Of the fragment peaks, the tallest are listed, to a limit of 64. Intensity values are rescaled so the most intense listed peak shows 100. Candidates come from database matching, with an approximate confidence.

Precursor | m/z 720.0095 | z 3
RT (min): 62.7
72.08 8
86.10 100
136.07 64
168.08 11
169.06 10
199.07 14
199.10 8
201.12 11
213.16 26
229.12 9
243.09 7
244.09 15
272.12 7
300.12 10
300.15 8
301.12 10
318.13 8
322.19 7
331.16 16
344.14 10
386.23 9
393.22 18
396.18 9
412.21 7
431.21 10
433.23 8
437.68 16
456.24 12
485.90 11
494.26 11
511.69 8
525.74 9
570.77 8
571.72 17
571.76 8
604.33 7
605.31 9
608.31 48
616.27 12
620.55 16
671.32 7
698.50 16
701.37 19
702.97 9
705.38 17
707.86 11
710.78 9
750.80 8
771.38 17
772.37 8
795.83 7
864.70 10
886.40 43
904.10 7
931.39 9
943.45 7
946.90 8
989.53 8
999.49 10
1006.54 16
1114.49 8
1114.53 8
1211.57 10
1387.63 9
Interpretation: IVDQC[Carbamidomethyl]SNGGLDLDYNTAFR - 90%
Precursor error: +12.5 ppm
Intensity explained: 51%
Bond coverage: 13 of 18
Measured neutral mass: 2157.007 Da
Order taken from the database: I1-V2, D3-Q4, S6-N7, F18-R19
Peak labels: 72.08 [Imm-V]; 86.10 [Imm-L/I]; 136.07 [Imm-Y]; 213.16 [b2]; 229.12 [internal LD]; 244.09 [internal DQ]; 322.19 [y2]; 344.14 [internal DLD]; 393.22 [y3]; 456.24 [b4]; 494.26 [y4]; 605.31 [y10-H2O++]; 608.31 [y5]; 616.27 [b5]; 671.32 [y12++]; 771.38 [y6]; 886.40 [y7]; 931.39 [b9]; 999.49 [y8]; 1114.53 [y9]; 1387.63 [b13]
Likely co-fragmented peptide: DTTISTLATEVTGK/2 at m/z 718.88, with 318.13 [b3]; 431.21 [b4]; 705.38 [y7]; 1006.54 [y10]

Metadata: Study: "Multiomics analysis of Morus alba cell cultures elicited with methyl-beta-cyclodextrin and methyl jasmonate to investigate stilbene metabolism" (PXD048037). Sample species: Morus alba. Experimental condition: material: suspension culture cells; extract: total protein, phenol extraction, tryptic digest; treatment: control (unelicited); time: 24 h. Peptides were generated by digestion with trypsin. Instrument used: 6550 iFunnel Q-TOF LC/MS. Fragmentation used: CID.